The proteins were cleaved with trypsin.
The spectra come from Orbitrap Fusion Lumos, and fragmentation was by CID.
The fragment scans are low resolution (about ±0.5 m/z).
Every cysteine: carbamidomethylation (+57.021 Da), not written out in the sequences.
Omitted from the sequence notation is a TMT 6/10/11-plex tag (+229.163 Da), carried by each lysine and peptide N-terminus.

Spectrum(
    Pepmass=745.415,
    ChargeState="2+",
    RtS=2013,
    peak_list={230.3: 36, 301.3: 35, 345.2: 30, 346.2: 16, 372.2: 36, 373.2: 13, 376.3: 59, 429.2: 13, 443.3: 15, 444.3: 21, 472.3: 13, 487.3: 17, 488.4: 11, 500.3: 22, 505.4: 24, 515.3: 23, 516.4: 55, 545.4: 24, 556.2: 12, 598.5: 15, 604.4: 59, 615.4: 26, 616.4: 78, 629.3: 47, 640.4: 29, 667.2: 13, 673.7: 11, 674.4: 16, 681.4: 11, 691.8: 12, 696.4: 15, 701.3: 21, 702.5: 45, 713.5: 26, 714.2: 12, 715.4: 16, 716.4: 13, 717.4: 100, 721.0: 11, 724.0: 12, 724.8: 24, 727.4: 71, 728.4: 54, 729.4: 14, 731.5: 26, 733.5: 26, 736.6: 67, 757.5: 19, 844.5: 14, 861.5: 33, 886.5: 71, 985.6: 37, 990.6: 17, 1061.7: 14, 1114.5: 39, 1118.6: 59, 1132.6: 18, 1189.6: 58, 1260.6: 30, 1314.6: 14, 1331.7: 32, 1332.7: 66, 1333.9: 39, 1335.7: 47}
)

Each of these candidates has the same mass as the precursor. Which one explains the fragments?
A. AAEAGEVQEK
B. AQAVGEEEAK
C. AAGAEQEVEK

Best fit: C

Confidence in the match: 0.99
Peak annotations:
b1	301.3
b2	372.2
y1	376.3
b3	429.2
a4	472.3
b4	500.3
y2	505.4
y3	604.4
b5	629.3
y4-H2O	715.4
y4	733.5
prec-H2O++	736.6
b6	757.5
y5-NH3	844.5
y5	861.5
b7	886.5
b8	985.6
y6	990.6
y7	1061.7
b9	1114.5
y8	1118.6
y9	1189.6